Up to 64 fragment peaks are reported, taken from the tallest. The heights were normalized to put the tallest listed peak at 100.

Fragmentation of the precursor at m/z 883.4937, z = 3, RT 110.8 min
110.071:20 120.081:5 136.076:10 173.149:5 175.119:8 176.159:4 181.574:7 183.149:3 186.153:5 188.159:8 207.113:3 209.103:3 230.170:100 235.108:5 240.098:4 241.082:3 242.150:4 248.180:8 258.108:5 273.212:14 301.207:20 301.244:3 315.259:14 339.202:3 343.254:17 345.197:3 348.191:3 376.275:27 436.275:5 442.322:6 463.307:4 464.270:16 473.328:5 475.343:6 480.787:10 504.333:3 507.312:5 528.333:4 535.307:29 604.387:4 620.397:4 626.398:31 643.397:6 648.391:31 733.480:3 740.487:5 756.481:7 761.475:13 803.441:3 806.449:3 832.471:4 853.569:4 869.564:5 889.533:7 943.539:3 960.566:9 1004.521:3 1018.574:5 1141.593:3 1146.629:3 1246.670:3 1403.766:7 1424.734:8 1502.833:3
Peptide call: (tmt)-AYALLQEQVGGTLDAEREVK(tmt)
Confidence in the match: high
Competing matches: nothing close
Elemental formula: C111[13C]8H196N28[15N]2O37; Cleavages seen: 13 of 19; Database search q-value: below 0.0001; Organism: Mus musculus; Measured neutral mass: 2647.459 Da; Stretches of unproven order: G10-D14, A15-R17
Assigned peaks: [(230.170, "intact tag"), (648.391, "b4"), (535.307, "b3"), (376.275, "y1"), (301.207, "b1"), (464.270, "b2"), (273.212, "a1"), (761.475, "b5"), (480.787, "y6 2+"), (136.076, "imm. Y"), (960.566, "y6"), (889.533, "b6"), (1403.766, "y11"), (475.343, "y2"), (436.275, "a2"), (507.312, "a3"), (1018.574, "b7"), (604.387, "y3"), (620.397, "a4"), (943.539, "y6-NH3"), (733.480, "a5"), (1502.833, "y12"), (1146.629, "b8"), (348.191, "int YAL")]

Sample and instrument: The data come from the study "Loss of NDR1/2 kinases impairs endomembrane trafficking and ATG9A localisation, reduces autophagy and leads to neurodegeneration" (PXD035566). Organism(s): Mus musculus. The digestion used trypsin. These are HCD spectra acquired on Orbitrap Eclipse.